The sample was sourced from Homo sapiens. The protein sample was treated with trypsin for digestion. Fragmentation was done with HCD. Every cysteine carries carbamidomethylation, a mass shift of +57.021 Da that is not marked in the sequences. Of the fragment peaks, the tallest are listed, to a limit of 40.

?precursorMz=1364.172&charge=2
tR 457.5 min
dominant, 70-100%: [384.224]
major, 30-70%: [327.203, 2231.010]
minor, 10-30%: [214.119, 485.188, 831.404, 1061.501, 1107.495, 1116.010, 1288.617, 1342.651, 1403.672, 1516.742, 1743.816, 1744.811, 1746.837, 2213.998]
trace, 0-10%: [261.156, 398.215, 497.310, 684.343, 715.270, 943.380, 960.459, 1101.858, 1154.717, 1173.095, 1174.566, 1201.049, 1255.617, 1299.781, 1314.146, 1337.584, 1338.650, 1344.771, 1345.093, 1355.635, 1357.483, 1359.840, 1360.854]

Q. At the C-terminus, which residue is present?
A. The residue is lysine (K).

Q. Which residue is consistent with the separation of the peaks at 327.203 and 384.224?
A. It works out to 57.021, which fits glycine (G) (residue mass 57.021).

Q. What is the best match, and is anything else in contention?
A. [Carbamyl]-GLLGLPEEETELDNLTEFNTAHNK
Certainty: 0.99

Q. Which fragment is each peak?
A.
384.22  b4
2231.01  y19
327.20  b3
1116.01  y19 2+
1061.50  y9
214.12  b2
1516.74  y13
831.40  y7
485.19  internal-PEEE
2214.00  y19-NH3
1746.84  y15
1107.50  y19-NH3 2+
497.31  b5
684.34  y6
960.46  y8
398.22  y3
1355.64  precursor-NH3 2+
1314.15  y23 2+
261.16  y2

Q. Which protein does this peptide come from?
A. Nuclear inhibitor of protein phosphatase 1 (PPP1R8, Q12972), residues 152 to 175.